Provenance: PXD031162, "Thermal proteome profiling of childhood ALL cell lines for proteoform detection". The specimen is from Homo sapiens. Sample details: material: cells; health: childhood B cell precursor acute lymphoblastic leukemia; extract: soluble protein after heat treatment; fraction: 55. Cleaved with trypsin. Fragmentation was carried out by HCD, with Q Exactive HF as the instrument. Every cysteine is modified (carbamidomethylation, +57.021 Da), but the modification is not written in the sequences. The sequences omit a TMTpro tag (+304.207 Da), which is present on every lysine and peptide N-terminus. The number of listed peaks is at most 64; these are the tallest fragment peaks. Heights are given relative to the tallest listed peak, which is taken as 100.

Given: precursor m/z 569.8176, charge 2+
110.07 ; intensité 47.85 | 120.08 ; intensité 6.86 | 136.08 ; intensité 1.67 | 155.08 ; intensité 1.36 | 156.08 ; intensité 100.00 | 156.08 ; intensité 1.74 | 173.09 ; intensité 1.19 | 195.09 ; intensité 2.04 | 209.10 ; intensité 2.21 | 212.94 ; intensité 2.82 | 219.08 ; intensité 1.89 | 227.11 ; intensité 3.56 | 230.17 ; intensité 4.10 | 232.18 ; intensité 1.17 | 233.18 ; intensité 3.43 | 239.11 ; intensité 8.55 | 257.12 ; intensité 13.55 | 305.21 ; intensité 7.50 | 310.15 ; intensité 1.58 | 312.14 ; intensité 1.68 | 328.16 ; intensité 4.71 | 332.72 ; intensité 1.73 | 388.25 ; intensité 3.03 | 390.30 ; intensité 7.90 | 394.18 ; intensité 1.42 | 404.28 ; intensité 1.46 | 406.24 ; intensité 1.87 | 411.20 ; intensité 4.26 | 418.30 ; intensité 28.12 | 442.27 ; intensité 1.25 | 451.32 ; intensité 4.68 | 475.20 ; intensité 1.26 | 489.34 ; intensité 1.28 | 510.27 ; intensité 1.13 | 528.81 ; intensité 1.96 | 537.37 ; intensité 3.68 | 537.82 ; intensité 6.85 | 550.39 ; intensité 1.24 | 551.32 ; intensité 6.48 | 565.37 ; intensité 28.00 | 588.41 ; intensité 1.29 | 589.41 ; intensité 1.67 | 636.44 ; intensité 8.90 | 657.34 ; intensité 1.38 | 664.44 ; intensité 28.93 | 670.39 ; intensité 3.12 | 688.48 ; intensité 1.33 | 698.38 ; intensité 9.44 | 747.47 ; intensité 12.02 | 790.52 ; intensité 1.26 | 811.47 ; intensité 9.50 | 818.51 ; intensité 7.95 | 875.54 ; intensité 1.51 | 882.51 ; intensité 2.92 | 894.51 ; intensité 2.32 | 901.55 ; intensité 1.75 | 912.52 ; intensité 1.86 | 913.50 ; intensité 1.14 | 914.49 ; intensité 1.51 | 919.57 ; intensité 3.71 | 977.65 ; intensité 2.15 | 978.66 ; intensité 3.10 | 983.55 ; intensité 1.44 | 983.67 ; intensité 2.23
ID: IFVM(ox)ATH
Confidence: secure
Elemental formula: C46[13C]7H84N10[15N]2O13S
Precursor error: +2.6 ppm
Explained intensity: 80%
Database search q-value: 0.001
Protein match: Phosphoribosyl pyrophosphate synthase-associated protein 2 (PRPSAP2, O60256)
Location: 293-299
Neutral mass: 1137.621 Da
Fragment annotation: 110.07: imm(H), 120.08: imm(F), 155.08: internal AT-H2O, 156.08: y1, 173.09: internal AT, 219.08: internal M(ox)A, 239.11: y2-H2O, 257.12: y2, 305.21: intact tag, 310.15: y3-H2O, 328.16: y3, 390.30: a1, 394.18: internal FVM(ox), 411.20: y4-CH4SO, 418.30: b1, 475.20: y4, 510.27: y5-CH4SO, 537.37: a2, 537.82: p-CH4SO(2+), 565.37: b2, 636.44: a3, 657.34: y6-CH4SO, 664.44: b3, 747.47: b4-CH4SO, 811.47: b4, 818.51: b5-CH4SO, 882.51: b5, 983.55: b6